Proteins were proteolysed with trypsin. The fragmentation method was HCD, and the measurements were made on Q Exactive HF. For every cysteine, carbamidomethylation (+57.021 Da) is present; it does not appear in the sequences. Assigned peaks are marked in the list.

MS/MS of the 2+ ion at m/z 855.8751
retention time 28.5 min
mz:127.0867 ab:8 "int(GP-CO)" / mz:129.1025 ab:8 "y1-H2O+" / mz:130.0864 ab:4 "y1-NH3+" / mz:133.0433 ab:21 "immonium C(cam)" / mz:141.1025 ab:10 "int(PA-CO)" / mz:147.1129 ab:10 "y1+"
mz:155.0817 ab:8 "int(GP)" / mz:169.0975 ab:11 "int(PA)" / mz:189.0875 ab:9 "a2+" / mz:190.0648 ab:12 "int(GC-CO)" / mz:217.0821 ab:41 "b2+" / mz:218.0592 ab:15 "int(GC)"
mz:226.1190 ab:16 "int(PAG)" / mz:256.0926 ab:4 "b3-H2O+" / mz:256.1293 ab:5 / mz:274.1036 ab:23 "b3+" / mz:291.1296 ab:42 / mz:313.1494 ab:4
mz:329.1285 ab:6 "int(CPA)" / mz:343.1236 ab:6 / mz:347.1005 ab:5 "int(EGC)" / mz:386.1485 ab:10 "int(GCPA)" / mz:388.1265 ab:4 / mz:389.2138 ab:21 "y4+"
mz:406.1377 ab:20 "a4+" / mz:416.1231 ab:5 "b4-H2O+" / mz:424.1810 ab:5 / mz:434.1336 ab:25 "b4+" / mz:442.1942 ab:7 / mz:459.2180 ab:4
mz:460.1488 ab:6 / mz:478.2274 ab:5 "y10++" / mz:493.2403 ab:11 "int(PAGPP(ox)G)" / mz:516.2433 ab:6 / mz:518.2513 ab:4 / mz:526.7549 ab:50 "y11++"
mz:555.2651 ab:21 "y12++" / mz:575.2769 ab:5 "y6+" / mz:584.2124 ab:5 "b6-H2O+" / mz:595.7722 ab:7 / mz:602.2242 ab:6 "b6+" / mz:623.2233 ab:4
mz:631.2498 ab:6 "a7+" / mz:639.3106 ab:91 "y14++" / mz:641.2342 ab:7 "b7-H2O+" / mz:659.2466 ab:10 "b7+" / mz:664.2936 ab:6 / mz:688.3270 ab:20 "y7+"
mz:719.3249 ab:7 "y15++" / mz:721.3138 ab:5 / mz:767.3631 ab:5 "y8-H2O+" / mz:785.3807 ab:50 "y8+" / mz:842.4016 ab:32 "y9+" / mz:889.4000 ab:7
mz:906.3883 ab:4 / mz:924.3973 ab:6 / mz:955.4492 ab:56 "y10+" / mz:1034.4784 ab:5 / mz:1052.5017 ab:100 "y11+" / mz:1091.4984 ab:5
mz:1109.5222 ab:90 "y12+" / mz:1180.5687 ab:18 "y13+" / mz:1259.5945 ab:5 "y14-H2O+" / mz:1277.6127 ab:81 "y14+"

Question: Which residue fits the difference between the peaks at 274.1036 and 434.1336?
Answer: Between the peaks lies a gap of 160.0300, matching cysteine (C) with carbamidomethylation, for which the residue mass is 160.0306.

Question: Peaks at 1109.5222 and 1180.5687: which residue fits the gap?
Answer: The residue matching the gap of 71.0465 is alanine (A), residue mass 71.0371.

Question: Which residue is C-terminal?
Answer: The residue is lysine (K).

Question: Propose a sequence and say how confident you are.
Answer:
  SEGCPAGPP(ox)GPP(ox)GEGGQK | very likely, 90%